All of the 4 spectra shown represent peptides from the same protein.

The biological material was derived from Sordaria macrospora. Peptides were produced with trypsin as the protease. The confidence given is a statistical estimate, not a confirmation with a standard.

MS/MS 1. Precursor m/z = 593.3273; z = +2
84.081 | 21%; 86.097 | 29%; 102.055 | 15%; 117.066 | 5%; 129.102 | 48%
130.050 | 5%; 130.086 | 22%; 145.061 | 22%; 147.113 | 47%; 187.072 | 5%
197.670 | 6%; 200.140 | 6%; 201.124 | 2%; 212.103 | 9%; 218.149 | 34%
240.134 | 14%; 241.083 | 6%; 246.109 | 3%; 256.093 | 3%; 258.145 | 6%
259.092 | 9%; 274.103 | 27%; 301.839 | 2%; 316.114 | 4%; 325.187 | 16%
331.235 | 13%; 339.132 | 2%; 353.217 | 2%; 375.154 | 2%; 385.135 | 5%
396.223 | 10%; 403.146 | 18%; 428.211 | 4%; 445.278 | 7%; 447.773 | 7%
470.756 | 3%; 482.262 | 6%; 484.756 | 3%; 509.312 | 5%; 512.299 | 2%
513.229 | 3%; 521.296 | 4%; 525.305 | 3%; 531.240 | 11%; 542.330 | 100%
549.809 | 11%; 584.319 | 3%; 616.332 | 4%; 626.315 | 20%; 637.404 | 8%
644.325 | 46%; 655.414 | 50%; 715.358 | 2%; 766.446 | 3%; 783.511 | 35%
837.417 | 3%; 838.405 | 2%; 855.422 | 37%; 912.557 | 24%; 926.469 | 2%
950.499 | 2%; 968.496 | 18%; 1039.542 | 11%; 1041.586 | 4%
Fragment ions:
- y1, 147.113
- y2, 218.149
- y3, 331.235
- y4, 445.278
- y5, 542.330
- y6, 655.414
- y7, 783.511
- y8, 912.557
- y9, 1041.586
- y9²⁺, 521.296
- y10²⁺, 549.809
- b2, 145.061
- b3, 274.103
- b4, 403.146
- b5, 531.240
- b6, 644.325
- b8, 855.422
- b8²⁺, 428.211
- b9, 968.496
- b9²⁺, 484.756
- b10, 1039.542
- y1-H2O, 129.102
- y1-NH3, 130.086
- y2-H2O, 200.140
- y2-NH3, 201.124
- y5-NH3, 525.305
- y8-H2O²⁺, 447.773
- y9-H2O²⁺, 512.299
- b3-H2O, 256.093
- b4-H2O, 385.135
- b5-H2O, 513.229
- b6-H2O, 626.315
- b8-H2O, 837.417
- b9-H2O, 950.499
- a2, 117.066
- a3, 246.109
- a4, 375.154
- a6, 616.332
- precursor-H2O²⁺, 584.319
- internal-GE, 187.072
- internal-PN, 212.103
- internal-EK-H2O, 240.134
- internal-EE-H2O, 241.083
- internal-EK, 258.145
- internal-EE, 259.092
- internal-GEE, 316.114
- internal-LPN, 325.187
- internal-PNLA, 396.223
- Imm-K-NH3, 84.081
- Imm-L/I, 86.097
- Imm-E, 102.055
Candidate sequences:
1. SGEEKLPNLAK [99%]

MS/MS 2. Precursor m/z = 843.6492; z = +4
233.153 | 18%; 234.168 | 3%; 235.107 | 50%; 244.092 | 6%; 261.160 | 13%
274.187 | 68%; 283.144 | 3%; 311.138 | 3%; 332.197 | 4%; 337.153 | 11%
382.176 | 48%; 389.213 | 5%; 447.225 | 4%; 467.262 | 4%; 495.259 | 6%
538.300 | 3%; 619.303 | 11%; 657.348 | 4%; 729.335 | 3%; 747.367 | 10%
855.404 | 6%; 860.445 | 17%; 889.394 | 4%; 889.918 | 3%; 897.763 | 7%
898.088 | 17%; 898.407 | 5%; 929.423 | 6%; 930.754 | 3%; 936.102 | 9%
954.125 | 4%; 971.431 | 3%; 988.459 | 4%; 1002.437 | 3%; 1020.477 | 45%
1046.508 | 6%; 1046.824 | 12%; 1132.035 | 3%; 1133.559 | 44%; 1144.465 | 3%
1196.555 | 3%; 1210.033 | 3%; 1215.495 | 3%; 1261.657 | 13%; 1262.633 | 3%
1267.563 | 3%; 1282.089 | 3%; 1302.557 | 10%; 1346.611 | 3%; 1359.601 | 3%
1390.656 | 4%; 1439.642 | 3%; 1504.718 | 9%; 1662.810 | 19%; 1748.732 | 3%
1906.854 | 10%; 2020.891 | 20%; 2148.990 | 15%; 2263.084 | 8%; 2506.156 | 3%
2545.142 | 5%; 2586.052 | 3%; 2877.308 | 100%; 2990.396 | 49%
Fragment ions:
- y2, 274.187
- y3, 389.213
- y5, 619.303
- y6, 747.367
- y7, 860.445
- y8, 1020.477
- y9, 1133.559
- y10, 1261.657
- y14, 1662.810
- y19, 2263.084
- y19²⁺, 1132.035
- y20²⁺, 1196.555
- y21, 2506.156
- y22²⁺, 1282.089
- y24³⁺, 897.763
- y25³⁺, 936.102
- y26, 2877.308
- y27, 2990.396
- b2, 235.107
- b3, 382.176
- b4, 495.259
- a4, 467.262
- internal-NE, 244.092
- internal-FL, 261.160
- internal-YF-CO, 283.144
- internal-YF, 311.138
- internal-FLA, 332.197
- internal-FLAD, 447.225
Candidate sequences:
1. AYFLADGAGNELKDEDSANEKLC[+57.0215]LQTEDVR [99%]

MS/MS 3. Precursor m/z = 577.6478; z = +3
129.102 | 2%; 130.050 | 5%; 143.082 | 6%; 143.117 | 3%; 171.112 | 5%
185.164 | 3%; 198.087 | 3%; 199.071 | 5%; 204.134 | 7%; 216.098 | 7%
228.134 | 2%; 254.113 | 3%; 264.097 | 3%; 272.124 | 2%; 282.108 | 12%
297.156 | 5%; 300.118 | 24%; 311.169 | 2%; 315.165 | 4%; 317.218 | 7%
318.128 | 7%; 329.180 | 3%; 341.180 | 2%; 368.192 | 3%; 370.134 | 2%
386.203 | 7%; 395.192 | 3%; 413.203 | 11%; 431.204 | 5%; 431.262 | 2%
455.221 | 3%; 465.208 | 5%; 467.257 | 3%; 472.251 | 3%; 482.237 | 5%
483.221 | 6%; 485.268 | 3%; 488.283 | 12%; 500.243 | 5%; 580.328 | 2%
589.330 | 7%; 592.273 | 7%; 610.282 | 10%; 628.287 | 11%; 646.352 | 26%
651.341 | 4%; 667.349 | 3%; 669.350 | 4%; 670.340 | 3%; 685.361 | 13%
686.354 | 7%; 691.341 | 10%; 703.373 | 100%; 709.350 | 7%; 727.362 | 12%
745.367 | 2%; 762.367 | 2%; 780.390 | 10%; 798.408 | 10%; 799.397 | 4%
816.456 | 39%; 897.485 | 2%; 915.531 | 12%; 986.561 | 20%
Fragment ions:
- y2, 204.134
- y3, 317.218
- y4, 431.262
- y5, 488.283
- y6, 589.330
- y7, 646.352
- y8, 703.373
- y9, 816.456
- y10, 915.531
- y11, 986.561
- b1, 130.050
- b3, 318.128
- b7, 745.367
- y1-H2O, 129.102
- y7-NH3²⁺, 315.165
- y8-H2O, 685.361
- y11-NH3²⁺, 485.268
- b2-H2O, 199.071
- b3-H2O, 300.118
- b4-H2O, 413.203
- b6-H2O, 628.287
- b7-H2O, 727.362
- internal-VA-CO, 143.117
- internal-VA, 171.112
- internal-NT-H2O, 198.087
- internal-NT, 216.098
- internal-IN, 228.134
- internal-TIN-H2O, 311.169
- internal-TIN, 329.180
- internal-NTVA, 386.203
Candidate sequences:
1. [+42.0106]-SSTINTVAVLGGTGNLGK [99%]

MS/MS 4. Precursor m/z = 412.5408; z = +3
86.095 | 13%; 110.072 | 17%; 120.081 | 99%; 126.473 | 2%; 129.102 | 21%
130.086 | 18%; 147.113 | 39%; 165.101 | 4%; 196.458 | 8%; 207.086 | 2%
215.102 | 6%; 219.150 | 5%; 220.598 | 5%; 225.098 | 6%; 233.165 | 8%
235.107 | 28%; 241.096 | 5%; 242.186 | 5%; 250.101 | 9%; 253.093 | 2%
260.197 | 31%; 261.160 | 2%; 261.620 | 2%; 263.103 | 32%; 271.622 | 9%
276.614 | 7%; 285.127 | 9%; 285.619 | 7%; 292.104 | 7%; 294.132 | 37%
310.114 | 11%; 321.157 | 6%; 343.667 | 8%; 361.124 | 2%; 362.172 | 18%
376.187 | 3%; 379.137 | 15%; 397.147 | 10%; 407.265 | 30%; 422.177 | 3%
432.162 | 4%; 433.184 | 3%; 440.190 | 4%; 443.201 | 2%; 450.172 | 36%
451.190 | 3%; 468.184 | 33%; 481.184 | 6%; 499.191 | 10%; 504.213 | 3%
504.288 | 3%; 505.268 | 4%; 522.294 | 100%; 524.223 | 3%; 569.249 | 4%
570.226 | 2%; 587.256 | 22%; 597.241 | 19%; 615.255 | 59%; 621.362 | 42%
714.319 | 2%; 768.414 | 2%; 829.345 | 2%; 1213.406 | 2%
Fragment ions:
- y1, 147.113
- y2, 260.197
- y3, 407.265
- y4, 522.294
- y5, 621.362
- b3, 310.114
- b4, 397.147
- b5, 468.184
- b6, 615.255
- b7, 714.319
- b8, 829.345
- y1-H2O, 129.102
- y1-NH3, 130.086
- y2-H2O, 242.186
- y4-H2O, 504.288
- y4-NH3, 505.268
- b3-H2O, 292.104
- b4-H2O, 379.137
- b5-H2O, 450.172
- b6-H2O, 597.241
- a5, 440.190
- a6, 587.256
- internal-HS-H2O, 207.086
- internal-VD, 215.102
- internal-HS, 225.098
- internal-FL-CO, 233.165
- internal-DF-CO, 235.107
- internal-DH, 253.093
- internal-FL, 261.160
- internal-DF, 263.103
- internal-FVD, 362.172
- internal-DFL, 376.187
- internal-HSAF, 443.201
- Imm-L/I, 86.095
- Imm-H, 110.072
- Imm-F, 120.081
Candidate sequences:
1. GDHSAFVDFLK [99%]

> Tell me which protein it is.
NmrA-like domain-containing protein (SMACR_07474, A0A8S8ZJ84).

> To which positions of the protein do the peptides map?
SSTINTVAVLGGTGNLGK (2-19), SGEEKLPNLAK (246-256), GDHSAFVDFLK (257-267), AYFLADGAGNELKDEDSANEKLCLQTEDVR (268-297).

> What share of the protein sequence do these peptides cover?
22%, that is 70 of 312 residues.